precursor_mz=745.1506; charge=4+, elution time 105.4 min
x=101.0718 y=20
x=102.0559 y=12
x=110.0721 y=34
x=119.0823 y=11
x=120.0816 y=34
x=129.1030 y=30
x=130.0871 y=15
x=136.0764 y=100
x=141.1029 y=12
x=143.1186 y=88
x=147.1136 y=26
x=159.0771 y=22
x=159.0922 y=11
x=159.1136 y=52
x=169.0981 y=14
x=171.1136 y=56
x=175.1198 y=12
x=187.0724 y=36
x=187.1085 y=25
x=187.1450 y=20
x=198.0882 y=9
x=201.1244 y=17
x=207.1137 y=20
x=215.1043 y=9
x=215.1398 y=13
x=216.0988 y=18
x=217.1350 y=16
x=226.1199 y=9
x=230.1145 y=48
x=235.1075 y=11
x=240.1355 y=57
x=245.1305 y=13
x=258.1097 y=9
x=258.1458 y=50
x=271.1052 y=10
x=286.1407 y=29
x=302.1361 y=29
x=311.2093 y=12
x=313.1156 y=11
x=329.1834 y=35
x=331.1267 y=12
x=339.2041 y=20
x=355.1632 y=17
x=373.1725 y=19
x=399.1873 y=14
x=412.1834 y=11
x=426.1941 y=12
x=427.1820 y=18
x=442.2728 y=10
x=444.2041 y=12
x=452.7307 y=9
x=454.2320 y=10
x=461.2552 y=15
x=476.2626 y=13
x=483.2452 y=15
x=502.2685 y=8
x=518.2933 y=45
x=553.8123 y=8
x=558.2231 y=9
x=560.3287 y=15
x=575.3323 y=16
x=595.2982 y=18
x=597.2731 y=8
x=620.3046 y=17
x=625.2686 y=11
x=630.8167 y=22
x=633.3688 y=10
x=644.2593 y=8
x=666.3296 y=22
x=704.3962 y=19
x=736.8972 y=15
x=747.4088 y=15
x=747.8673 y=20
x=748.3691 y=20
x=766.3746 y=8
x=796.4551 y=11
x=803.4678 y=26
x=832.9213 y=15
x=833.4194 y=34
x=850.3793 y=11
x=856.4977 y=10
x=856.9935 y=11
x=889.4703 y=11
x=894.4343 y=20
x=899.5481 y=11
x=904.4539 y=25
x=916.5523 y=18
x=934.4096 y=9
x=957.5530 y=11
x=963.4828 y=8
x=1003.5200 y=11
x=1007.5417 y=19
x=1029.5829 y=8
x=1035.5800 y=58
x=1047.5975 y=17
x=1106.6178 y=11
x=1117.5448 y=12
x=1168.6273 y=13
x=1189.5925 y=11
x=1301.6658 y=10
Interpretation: GLSVDAVSAANSGHPGAPLGLAPAAHVVWQK
Assignment confidence: probable
Modified residues: none; Formula: C133H209N39O39; Precursor error: +5.5 ppm; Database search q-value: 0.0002; Observed mass: 2976.573 Da
Interpreted peaks:
101.0718,Imm-Q
110.0721,Imm-H
129.1030,y1-H2O
130.0871,y1-NH3
143.1186,a2
147.1136,y1
159.0922,Imm-W
171.1136,b2
226.1199,internal PGA
240.1355,b3-H2O
258.1458,b3
286.1407,internal VDA
302.1361,internal SVD
339.2041,b4-H2O
373.1725,internal SVDA
454.2320,b5-H2O
461.2552,y3
476.2626,internal PAAHV
518.2933,y9²⁺
553.8123,y10²⁺
560.3287,y4
575.3323,internal PAAHVV
796.4551,y6
856.4977,y17²⁺
856.9935,y17²⁺+i
963.4828,b22-NH3²⁺
1035.5800,y9
1106.6178,y10
1168.6273,y24²⁺
Likely co-fragmented peptide: TQVIADNDSPFEGLYAAGEVAGGVHGHNR/4 at m/z 746.11, with y1 175.1198, b2 230.1145, b3 329.1834, y4 483.2452, y5 620.3046, y8 833.4194, y9 904.4539, y10 1003.5200, y12 1189.5925

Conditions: Origin (species): Candida albicans. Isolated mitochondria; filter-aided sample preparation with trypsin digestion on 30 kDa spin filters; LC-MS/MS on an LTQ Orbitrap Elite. Experimental condition: material: isolated mitochondria; extract: FASP trypsin digest. The sample was digested using trypsin. Spectra were recorded on LTQ Orbitrap Elite using HCD fragmentation.